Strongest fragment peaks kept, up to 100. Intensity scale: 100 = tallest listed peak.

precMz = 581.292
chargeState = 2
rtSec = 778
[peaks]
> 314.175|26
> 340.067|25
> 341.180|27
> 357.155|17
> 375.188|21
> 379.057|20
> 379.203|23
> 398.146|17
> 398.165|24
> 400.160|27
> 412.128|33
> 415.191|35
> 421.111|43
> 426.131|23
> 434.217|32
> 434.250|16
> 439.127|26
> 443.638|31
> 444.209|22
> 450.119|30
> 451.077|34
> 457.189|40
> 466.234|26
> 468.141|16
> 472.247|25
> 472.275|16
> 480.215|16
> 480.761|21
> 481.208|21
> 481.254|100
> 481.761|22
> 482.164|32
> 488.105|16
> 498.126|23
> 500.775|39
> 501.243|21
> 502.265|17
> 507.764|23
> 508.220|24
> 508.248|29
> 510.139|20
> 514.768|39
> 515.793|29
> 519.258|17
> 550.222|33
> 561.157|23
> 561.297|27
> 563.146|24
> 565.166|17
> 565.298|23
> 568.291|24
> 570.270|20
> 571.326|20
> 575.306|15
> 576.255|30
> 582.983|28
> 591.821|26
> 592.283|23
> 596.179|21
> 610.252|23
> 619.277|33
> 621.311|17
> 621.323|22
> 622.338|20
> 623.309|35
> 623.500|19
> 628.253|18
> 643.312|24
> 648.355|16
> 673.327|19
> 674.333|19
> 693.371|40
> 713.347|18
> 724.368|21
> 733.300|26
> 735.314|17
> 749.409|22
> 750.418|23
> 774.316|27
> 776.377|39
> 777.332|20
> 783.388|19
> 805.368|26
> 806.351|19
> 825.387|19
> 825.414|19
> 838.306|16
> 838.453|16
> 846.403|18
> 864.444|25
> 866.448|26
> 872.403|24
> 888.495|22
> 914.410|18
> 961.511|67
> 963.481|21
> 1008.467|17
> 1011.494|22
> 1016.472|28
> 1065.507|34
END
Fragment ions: [(379.203, "y3"), (508.248, "y4"), (621.323, "y5"), (749.409, "y6"), (864.444, "y7"), (961.511, "y8"), (481.254, "y8^2+"), (783.388, "b7"), (472.247, "y8-H2O^2+")]
First choice: AEPDKIEGFR
Match probability: 90%
PTMs: none
Formula: C51H80N14O17
Backbone bonds with an ion: 6 of 9
Precursor neutral mass: 1160.569 Da
Order taken from the database: A1-E2, G8-R10

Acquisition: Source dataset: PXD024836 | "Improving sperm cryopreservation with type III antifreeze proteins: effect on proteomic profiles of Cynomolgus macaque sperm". Sample details: organism: Macaca fascicularis; material: sperm. Proteolysis: trypsin. The mass spectrometer used for acquisition was timsTOF Pro.